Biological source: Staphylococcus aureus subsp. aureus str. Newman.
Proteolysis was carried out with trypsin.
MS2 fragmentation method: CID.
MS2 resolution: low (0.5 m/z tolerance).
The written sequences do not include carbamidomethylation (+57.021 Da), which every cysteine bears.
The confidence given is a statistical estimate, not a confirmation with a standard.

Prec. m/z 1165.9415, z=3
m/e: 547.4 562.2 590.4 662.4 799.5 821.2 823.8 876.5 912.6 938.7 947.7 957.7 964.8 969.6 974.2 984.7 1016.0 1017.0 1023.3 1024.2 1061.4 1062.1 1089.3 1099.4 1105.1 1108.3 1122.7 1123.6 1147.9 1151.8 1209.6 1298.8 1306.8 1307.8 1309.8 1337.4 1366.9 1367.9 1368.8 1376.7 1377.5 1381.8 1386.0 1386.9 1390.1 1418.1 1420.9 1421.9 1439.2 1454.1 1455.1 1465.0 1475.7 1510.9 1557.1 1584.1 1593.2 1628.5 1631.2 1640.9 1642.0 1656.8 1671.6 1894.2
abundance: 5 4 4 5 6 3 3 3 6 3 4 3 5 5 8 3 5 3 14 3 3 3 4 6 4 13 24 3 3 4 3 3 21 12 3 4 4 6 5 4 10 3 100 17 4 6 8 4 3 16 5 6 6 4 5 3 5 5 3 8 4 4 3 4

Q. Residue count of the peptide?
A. Its length is 33 residues.

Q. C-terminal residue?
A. Lysine [K].

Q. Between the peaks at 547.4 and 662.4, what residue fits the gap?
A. They sit 115.0 apart, and that matches aspartate (D) (residue mass 115.0).

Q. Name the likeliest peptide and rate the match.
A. ALEYLK(+8)PGASITTTSSVQGYNPSPILHDYAASK(+8) (confidence 99%)

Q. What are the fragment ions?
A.
1386.0  y27^2
1122.7  y10
1306.8  y12
1454.1  y28^2
1307.8  y12 isotope
1377.5  y27-NH3^2
1640.9  y15
1420.9  y13
799.5  y7
912.6  y8
1418.1  b27^2
662.4  y6
1557.1  b29^2
547.4  y5
590.4  b5
1421.9  y13 isotope
1642.0  y15 isotope
1337.4  y26^2
1151.8  b11
1123.6  y10 isotope
821.2  y15^2
1209.6  y11
1671.6  b32^2

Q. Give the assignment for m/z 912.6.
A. The ion y8 accounts for m/z 912.6: the last 8 residues (LHDYAASK), charge 1+.

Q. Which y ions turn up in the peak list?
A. y5, y6, y7, y8, y10, y11, y12, y13, y15, y26, y27 and y28.

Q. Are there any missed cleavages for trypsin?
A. No.